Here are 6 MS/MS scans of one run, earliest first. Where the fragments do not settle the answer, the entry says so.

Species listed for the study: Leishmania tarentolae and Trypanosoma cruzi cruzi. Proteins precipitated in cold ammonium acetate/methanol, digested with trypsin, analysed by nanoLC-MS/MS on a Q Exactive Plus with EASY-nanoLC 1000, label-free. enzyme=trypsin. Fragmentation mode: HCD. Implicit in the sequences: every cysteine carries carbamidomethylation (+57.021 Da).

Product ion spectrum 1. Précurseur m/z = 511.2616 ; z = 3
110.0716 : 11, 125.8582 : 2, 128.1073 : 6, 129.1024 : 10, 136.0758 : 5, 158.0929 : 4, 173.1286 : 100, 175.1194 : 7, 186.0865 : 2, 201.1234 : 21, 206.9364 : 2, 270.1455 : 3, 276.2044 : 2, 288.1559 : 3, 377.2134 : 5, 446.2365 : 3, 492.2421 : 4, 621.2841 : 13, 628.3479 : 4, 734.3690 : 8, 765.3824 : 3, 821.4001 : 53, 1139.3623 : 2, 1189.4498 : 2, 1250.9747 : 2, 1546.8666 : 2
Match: unassigned
Part of the spectrum fits: TVSLEDTTR, charge 2, m/z 511.26; its peaks: y1 175.12, b2 201.12, b3 288.16, y3 377.21, y4 492.24, y5 621.28, y6 734.37, y7 821.40

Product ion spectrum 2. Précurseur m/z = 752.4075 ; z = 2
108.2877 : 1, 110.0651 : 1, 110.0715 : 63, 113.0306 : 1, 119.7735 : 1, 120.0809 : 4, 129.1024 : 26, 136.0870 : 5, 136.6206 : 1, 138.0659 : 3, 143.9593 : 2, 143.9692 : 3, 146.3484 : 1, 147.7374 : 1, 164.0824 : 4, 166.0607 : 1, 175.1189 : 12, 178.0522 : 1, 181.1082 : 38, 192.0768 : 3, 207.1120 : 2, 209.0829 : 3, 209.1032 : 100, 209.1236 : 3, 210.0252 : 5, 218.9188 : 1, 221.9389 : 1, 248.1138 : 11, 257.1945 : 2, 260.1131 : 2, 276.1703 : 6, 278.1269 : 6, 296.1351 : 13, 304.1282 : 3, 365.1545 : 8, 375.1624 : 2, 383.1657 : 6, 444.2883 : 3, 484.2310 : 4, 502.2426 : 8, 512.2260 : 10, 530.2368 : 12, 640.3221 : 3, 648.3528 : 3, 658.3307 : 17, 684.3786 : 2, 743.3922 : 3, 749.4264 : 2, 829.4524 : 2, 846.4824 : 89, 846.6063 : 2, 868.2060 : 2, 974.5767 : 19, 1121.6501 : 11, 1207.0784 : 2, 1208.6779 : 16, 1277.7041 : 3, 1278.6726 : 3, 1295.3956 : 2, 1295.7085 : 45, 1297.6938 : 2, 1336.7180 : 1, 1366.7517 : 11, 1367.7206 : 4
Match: no reliable match

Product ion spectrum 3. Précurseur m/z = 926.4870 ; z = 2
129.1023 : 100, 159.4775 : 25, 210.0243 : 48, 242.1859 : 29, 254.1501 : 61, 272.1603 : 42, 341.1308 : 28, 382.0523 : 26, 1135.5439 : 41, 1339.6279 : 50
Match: AVTLKGFGDTDMLQISR, probability 60%
Peaks accounted for:
int. LK: 242.19
b3-H2O: 254.15
b3: 272.16
y10: 1135.54
y12: 1339.63

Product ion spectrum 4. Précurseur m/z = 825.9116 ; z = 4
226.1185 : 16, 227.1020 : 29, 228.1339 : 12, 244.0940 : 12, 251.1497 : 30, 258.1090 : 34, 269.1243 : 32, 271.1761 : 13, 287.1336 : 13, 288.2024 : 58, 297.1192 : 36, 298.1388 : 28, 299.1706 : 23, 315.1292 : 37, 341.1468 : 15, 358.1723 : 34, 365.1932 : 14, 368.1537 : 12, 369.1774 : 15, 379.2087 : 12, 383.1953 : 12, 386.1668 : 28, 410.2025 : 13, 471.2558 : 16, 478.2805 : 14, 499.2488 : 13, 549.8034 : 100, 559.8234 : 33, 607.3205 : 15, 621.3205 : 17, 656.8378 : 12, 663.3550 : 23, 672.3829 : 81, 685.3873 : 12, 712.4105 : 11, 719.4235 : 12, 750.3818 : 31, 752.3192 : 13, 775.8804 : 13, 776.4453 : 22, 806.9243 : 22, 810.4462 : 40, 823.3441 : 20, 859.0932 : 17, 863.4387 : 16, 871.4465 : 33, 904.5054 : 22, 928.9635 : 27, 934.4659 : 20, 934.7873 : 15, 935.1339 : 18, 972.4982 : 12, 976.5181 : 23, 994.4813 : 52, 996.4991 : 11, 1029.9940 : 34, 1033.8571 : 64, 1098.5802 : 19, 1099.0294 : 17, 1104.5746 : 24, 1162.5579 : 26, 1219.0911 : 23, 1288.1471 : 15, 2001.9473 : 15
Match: AEGGALNLHLQHAMDELNTADTREHILSSR with an M+1 precursor, probability 90%
Peaks accounted for:
int. LN: 228.13
int. EGG: 244.09
int. LH: 251.15
b3: 258.11
a4: 287.13
b4-H2O: 297.12
int. ALN: 299.17
b4: 315.13
a5: 358.17
int. NLH: 365.19
b5-H2O: 368.15
int. HLQ: 379.21
b5: 386.17
a6: 471.26
int. LNLH: 478.28
b6: 499.25
y9^2+: 549.80
y10^2+: 607.32
b12^2+: 621.32
b13^2+: 656.84
y6: 712.41
y13^2+: 750.38
y14^2+: 806.92
b9: 863.44
y15^2+: 871.45
y16^2+: 928.96
y24^3+: 934.47
b10: 976.52
y17^2+: 994.48
y18^2+: 1029.99
y28^3+: 1033.86
b11: 1104.57
y20^2+: 1162.56
y21^2+: 1219.09

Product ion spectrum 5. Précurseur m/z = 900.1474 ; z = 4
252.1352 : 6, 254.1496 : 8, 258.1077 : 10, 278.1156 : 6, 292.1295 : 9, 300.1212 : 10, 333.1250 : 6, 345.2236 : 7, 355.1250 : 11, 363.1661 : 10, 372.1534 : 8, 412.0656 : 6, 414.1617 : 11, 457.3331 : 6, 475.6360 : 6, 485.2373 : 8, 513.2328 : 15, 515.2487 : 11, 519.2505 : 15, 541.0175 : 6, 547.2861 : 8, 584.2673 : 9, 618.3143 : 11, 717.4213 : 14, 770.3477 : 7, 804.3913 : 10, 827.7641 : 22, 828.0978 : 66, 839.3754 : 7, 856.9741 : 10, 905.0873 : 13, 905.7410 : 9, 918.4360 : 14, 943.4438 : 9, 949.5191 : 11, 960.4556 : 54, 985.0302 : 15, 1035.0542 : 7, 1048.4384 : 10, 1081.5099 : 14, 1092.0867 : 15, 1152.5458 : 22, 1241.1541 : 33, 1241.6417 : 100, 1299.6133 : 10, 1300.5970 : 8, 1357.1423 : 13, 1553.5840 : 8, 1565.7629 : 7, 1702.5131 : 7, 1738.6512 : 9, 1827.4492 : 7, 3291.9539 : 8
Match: no confident match

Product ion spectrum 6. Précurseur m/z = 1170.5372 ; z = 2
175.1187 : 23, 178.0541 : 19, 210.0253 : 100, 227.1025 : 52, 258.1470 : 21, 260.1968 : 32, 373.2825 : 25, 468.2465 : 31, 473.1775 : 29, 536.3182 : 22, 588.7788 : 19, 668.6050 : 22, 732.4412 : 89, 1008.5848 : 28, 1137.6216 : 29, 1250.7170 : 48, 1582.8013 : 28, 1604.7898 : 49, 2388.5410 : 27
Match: unassigned